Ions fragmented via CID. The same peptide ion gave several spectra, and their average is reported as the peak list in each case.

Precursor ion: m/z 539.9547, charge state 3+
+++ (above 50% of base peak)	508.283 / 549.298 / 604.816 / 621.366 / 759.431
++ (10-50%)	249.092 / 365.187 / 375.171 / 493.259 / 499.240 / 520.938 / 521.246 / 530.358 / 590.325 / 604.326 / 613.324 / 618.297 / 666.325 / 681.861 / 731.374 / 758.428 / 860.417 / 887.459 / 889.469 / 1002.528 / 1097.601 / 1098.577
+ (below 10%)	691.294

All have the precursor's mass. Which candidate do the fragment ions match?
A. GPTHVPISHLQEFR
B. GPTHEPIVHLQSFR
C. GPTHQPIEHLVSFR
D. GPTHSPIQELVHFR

C
Match counts for b and y ions: 2 for A, 2 for B, 13 for C and 2 for D.

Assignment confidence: 0.99
Peak labels:
* 375.171 = b4-H2O+
* 499.240 = b9++
* 508.283 = y4+
* 520.938 = y13+++
* 521.246 = b5+
* 549.298 = y9++
* 590.325 = internal-PIEHL
* 604.816 = y10-NH3++
* 613.324 = y10++
* 618.297 = b6+
* 621.366 = y5+
* 681.861 = y11++
* 731.374 = b7+
* 758.428 = y6+
* 860.417 = b8+
* 887.459 = y7+
* 1097.601 = y9+